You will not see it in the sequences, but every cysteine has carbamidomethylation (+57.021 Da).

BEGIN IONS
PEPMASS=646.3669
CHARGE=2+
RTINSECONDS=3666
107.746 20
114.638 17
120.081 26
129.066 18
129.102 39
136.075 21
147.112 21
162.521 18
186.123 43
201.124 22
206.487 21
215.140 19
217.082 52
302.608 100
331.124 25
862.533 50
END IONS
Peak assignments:
217.08,b2
862.53,y7
129.10,y1-18
331.12,b3
147.11,y1
136.08,imm. Y
Interpretation: SENVYLQVLVK - 0.90
Formula: C59H98N14O18
Monoisotopic mass: 1290.7184 Da
Intensity explained: 41%
Cleavages seen: 4 of 10
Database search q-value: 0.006
Protein match: Large ribosomal subunit protein uL15/eL18 domain-containing protein (ASPBRDRAFT_186957, A0A1L9U752)
Protein positions: 20-30
Organism: Aspergillus brasiliensis

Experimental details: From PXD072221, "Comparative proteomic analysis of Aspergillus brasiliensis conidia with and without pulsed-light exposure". The sample comes from Aspergillus brasiliensis CBS 101740. Sample conditions: strain: CBS 101740; material: conidia; treatment: untreated control; dose: 0 J/cm2. Digest: trypsin. The measurements were made on Q Exactive HF.